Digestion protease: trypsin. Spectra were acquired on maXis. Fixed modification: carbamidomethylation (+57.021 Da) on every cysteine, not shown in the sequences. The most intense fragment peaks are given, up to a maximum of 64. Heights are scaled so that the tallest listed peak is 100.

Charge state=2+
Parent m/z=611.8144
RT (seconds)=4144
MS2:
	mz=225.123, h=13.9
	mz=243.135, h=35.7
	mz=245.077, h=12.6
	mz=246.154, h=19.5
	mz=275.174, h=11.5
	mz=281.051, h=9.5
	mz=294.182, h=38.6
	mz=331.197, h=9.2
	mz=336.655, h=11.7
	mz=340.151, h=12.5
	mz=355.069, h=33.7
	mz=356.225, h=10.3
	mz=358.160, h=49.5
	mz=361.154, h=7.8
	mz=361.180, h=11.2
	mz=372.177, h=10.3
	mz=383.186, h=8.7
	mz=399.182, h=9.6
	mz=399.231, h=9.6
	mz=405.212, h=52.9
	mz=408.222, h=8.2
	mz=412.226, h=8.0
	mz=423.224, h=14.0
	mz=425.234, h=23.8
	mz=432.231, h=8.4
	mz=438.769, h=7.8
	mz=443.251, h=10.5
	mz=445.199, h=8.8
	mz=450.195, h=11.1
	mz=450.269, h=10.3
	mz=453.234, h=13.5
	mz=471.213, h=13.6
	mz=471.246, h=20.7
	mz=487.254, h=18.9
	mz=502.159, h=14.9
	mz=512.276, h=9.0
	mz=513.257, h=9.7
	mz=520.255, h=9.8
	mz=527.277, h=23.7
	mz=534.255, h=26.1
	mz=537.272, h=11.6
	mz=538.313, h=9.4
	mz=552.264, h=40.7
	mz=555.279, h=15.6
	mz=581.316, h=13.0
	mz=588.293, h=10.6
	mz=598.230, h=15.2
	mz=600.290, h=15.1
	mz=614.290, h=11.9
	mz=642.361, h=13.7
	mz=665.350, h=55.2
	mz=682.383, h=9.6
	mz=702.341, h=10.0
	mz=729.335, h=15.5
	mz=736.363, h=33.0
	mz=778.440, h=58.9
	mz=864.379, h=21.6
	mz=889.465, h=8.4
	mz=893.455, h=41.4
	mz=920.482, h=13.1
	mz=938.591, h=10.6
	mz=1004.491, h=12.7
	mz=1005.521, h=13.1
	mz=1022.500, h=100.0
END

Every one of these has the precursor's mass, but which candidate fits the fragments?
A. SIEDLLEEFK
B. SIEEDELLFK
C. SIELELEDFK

Pick A, SIEDLLEEFK.

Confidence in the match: secure
Annotated peaks: 294.182 y_2, 340.151 int. IED-18, 358.160 int. IED, 372.177 int. LEE, 405.212 y_3-18, 423.224 y_3, 445.199 b_4, 471.246 int. IEDL, 534.255 y_4-18, 552.264 y_4, 665.350 y_5, 778.440 y_6, 893.455 y_7, 1004.491 y_8-18, 1022.500 y_8